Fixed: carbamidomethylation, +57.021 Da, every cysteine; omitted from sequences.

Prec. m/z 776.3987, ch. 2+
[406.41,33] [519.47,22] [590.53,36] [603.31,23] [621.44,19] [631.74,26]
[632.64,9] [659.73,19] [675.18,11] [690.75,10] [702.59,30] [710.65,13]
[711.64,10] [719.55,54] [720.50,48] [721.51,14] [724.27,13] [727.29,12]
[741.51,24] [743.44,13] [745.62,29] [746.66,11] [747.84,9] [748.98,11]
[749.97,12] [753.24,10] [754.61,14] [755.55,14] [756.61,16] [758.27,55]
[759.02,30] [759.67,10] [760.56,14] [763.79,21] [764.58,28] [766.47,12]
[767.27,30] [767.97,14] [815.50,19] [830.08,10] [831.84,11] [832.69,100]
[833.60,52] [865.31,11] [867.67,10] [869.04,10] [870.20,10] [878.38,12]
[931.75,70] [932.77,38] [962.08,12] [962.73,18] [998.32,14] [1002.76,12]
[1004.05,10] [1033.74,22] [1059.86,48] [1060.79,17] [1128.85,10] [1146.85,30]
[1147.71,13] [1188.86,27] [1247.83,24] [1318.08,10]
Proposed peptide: SFEEGAVLEALTSAK
Assignment confidence: high
Mods: none; Formula: C68H110N16O25; Precursor error: +0.0 ppm; Intensity explained: 47%; Protein's organism: Selaginella moellendorffii
Annotation: 406.41 y4 | 519.47 y5 | 590.53 y6 | 621.44 b6 | 659.73 y13++ | 702.59 y7-NH3 or b7-H2O | 719.55 y7 | 767.27 precursor-H2O++ | 832.69 y8 | 931.75 y9 | 932.77 y9 isotope | 962.73 b9 | 1002.76 y10 | 1033.74 b10 | 1059.86 y11 | 1060.79 y11 isotope | 1146.85 b11 | 1147.71 b11 isotope | 1188.86 y12 | 1247.83 b12

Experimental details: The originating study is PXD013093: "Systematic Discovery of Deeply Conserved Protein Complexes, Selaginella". This sample is of Selaginella moellendorffii origin. The sample: run type: fraction series; material: green tissue; extract: native protein extract, size exclusion chromatography; fraction: SEC fraction 30. The protein sample was treated with trypsin for digestion. Instrument | Orbitrap Fusion Lumos. MS2 resolution: low (0.5 m/z tolerance).